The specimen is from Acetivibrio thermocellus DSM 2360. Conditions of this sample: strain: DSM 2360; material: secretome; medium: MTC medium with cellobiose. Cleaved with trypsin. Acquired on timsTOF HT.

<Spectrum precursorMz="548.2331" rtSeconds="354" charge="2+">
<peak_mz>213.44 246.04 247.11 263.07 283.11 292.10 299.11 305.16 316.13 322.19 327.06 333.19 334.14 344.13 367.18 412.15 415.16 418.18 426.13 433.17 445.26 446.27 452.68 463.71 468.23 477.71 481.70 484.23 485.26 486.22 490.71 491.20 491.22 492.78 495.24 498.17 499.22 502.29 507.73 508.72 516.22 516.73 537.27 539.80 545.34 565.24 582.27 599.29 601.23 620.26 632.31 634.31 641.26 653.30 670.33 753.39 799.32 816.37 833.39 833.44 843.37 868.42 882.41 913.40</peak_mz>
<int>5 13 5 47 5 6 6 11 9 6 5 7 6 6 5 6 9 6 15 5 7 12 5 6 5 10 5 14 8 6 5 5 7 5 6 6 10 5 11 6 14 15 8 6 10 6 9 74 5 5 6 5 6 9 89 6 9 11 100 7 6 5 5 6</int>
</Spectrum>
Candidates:
1. DM[+15.9949]YANYFR (99%)
PTMs: oxidation on M2
Chemical formula: C49H66N12O15S
Calculated monoisotopic mass: 1094.4491 Da
Matched intensity: 50%
Cleavages seen: 5 of 7
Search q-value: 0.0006
Source protein: Beta-xylanase (Cthe_0912, A3DDW7)
Order taken from the database: N5-Y6, F7-R8
Explained peaks:
- b(2), 263.07
- y(2)-NH3, 305.16
- y(2), 322.19
- b(3), 426.13
- b(4)-CH4SO, 433.17
- y(3)-NH3, 468.23
- y(7)²⁺, 490.71
- y(4), 599.29
- y(5)-NH3, 653.30
- y(5), 670.33
- y(6)-NH3, 816.37
- y(6), 833.39